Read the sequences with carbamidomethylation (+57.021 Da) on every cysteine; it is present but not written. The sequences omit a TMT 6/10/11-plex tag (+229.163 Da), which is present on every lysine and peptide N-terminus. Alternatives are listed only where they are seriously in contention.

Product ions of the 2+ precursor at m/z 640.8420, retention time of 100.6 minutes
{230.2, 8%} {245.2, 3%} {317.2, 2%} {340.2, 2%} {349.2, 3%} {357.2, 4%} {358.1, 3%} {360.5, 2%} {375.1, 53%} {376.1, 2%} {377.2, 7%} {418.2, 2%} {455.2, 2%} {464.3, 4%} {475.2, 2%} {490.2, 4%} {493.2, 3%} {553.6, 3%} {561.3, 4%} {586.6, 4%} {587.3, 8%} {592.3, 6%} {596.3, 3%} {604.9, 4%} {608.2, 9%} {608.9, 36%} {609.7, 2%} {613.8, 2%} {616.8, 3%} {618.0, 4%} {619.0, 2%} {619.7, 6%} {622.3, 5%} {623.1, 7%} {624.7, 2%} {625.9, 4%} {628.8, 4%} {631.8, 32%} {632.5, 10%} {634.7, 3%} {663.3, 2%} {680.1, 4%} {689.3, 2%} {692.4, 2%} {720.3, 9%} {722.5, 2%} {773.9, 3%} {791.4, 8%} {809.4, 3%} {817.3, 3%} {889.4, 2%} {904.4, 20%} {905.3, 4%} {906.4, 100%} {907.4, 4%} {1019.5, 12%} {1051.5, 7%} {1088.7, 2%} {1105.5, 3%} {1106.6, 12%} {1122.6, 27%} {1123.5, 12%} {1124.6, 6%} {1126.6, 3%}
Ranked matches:
  FSQQADLSR (99%)
Modifications: only the fixed ones; Formula: C52[13C]4H90N15[15N]O18; Monoisotopic mass: 1279.6724 Da; Error: -2.3 ppm; Cleavages seen: 8 of 8; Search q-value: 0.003; Neutral mass: 1279.669 Da; Specificity: one end was not made by the enzyme; Order taken from the database: none
What each peak is:
| m/z | ion |
|---|---|
| 349.2 | a(1) |
| 357.2 | y(3)-H2O |
| 375.1 | y(3) |
| 376.1 | y(3) M+1 |
| 377.2 | b(1) |
| 464.3 | b(2) |
| 490.2 | y(4) |
| 561.3 | y(5) |
| 592.3 | b(3) |
| 631.8 | p-H2O++ |
| 689.3 | y(6) |
| 720.3 | b(4) |
| 791.4 | b(5) |
| 817.3 | y(7) |
| 889.4 | b(6)-NH3 |
| 904.4 | y(8) |
| 905.3 | y(8) M+1 |
| 906.4 | b(6) |
| 907.4 | b(6) M+1 |
| 1019.5 | b(7) |
| 1106.6 | b(8) |

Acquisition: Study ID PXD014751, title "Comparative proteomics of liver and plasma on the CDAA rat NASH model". Sample: Rattus norvegicus. Experimental condition: strain: Han Wistar (RjHan:WI); time: 12 weeks on diet; diet: CDAA and CSAA animals mixed in one TMT plex. Protein cleavage by trypsin. Instrument: Orbitrap Fusion Lumos; fragmentation: CID. Fragment tolerance: 0.5 m/z.